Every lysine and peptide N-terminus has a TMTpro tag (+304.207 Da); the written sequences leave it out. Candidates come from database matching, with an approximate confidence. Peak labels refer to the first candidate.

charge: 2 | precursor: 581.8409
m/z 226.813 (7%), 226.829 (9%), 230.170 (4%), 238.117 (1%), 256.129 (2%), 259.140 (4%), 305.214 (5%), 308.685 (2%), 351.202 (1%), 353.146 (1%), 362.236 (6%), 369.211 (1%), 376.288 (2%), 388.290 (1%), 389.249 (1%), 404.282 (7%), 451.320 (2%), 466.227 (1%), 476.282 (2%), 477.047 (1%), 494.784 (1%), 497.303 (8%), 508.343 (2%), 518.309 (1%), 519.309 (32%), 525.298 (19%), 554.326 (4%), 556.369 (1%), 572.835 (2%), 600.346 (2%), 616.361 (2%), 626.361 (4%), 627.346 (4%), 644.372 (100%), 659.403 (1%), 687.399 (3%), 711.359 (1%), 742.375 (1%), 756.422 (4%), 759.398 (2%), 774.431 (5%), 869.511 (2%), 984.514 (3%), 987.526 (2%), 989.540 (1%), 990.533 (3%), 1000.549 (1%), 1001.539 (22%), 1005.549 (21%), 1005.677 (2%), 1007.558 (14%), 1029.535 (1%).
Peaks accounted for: 389.249: y3 | 476.282: y4 | 644.372: y6 | 759.398: y7 | 404.282: b1 | 519.309: b2 | 616.361: b3 | 687.399: b4 | 774.431: b5 | 259.140: y2-NH3 | 626.361: y6-H2O | 627.346: y6-NH3 | 742.375: y7-NH3 | 756.422: b5-H2O | 869.511: b6-H2O | 376.288: a1 | 659.403: a4 | 572.835: prec-H2O++ | 238.117: internal-PAS-H2O | 256.129: internal-PAS | 369.211: internal-PASI | 305.214: whole tag
Plausible peptides:
1. VDPASITR, probability 0.98
Modifications: only the fixed ones
Monoisotopic mass: 1161.6678 Da
Error: -0.5 ppm
Backbone bonds with an ion: 5 of 7
From protein: Putative siderophore biosynthesis protein IucC (iucC, Q6MMQ2)

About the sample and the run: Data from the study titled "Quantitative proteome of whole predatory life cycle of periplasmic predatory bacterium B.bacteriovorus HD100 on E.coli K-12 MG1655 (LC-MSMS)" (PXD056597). The specimen is from Bdellovibrio bacteriovorus HD100. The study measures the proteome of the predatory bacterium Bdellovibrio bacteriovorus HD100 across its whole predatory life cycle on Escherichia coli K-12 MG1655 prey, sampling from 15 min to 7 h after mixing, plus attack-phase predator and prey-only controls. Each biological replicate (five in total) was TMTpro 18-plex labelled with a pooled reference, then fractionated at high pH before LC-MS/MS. Protease used: trypsin. Instrument = Orbitrap Fusion Lumos.